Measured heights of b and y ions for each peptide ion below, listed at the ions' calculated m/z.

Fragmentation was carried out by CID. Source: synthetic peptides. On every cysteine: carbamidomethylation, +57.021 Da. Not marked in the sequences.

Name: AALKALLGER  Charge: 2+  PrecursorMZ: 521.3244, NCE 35
175.119/6 y1
228.152/1 b5²⁺
256.166/4 b3
294.179/1 y5²⁺
304.162/2 y2
341.237/1 b7²⁺
361.183/24 y3
384.261/6 b4
393.745/26 y7²⁺
434.269/1 b9²⁺
450.287/32 y8²⁺
455.298/12 b5
474.267/24 y4
485.806/10 y9²⁺
568.382/10 b6
587.351/40 y5
658.388/100 y6
681.466/14 b7
738.487/2 b8
786.483/22 y7
867.530/6 b9
899.567/4 y8
970.604/1 y9

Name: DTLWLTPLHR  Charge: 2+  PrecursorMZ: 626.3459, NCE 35
175.119/1 y1
217.082/3 b2
312.178/33 y2
312.185/33 y5²⁺
330.166/13 b3
368.727/1 y6²⁺
425.262/4 y3
461.767/34 y7²⁺
516.245/35 b4
518.309/28 y8²⁺
522.315/81 y4
539.290/1 b9²⁺
568.832/10 y9²⁺
623.362/1 y5
629.329/1 b5
730.377/16 b6
736.446/100 y6
827.430/1 b7
922.526/37 y7
940.514/6 b8
1035.610/2 y8
1077.573/6 b9
1136.657/1 y9

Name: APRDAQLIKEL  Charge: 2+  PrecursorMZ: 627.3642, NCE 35
256.135/1 b5²⁺
261.145/1 y2
308.207/1 y5²⁺
320.164/1 b6²⁺
325.198/1 b3
372.237/1 y6²⁺
376.706/4 b7²⁺
389.239/21 y3
433.248/3 b8²⁺
440.225/9 b4
465.269/1 y8²⁺
497.296/5 b9²⁺
502.324/5 y4
511.262/2 b5
543.319/3 y9²⁺
561.817/100 b10²⁺
591.846/2 y10²⁺
615.408/2 y5
639.321/6 b6
743.466/1 y6
752.405/24 b7
814.503/5 y7
865.489/87 b8
929.530/1 y8
993.584/15 b9
1085.631/1 y9
1122.627/1 b10

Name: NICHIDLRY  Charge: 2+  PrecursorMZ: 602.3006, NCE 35
182.081/1 y1
228.134/3 b2
263.116/1 b4²⁺
338.182/5 y2
340.192/1 y5²⁺
377.171/1 b6²⁺
388.165/7 b3
408.722/4 y6²⁺
451.266/100 y3
488.737/49 y7²⁺
511.764/25 b8²⁺
525.224/8 b4
545.279/10 y8²⁺
566.293/18 y4
638.308/10 b5
679.377/16 y5
753.335/65 b6
816.436/26 y6
866.419/3 b7
976.467/27 y7
1022.520/1 b8
1089.551/1 y8